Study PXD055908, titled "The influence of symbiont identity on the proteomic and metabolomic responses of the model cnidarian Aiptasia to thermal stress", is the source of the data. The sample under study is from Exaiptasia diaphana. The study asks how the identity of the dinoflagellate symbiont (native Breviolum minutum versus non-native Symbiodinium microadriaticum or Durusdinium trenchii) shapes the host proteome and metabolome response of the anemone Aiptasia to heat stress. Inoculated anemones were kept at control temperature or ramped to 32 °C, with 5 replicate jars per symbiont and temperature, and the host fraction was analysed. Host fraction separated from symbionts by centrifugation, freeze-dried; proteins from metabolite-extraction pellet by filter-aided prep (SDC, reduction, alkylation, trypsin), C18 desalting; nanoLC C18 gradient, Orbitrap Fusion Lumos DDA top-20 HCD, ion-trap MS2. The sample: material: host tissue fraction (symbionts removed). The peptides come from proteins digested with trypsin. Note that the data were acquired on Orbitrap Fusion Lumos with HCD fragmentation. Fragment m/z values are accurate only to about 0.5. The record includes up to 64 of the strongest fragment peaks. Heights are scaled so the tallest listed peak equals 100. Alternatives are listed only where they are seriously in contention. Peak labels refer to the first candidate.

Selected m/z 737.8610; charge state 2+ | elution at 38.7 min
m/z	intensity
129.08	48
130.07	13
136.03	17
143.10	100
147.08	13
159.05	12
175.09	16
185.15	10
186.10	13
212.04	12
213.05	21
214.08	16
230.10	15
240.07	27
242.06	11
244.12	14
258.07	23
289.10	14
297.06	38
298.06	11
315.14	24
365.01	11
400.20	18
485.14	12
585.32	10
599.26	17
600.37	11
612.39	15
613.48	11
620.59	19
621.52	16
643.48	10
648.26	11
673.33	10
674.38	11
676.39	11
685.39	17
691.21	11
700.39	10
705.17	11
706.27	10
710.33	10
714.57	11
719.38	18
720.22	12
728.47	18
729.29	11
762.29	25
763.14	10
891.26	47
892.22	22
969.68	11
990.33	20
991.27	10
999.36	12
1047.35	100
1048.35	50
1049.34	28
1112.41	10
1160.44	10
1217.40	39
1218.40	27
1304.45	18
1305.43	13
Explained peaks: 175.09 [y1 +R], 289.10 [y2 +N], 648.26 [y5 +TEE], 762.29 [y6 +N], 891.26 [y7 +E], 990.33 [y8 +V], 1047.35 [y9 +G], 1160.44 [y10 +I], 1217.40 [y11 +G], 1304.45 [y12 +S], 258.07 [b2 +[Carbamidomethyl]-LS], 315.14 [b3 +G], 485.14 [b5 +IG], 240.07 [b2-H2O], 297.06 [b3-H2O], 143.10 [a1], 230.10 [a2], 763.14 [y6 iso1], 892.22 [y7 iso1], 991.27 [y8 iso1], 1048.35 [y9 iso1], 1218.40 [y11 iso1], 1305.43 [y12 iso1]
Candidate: [Carbamidomethyl]-LSGIGVENTEENR (likely)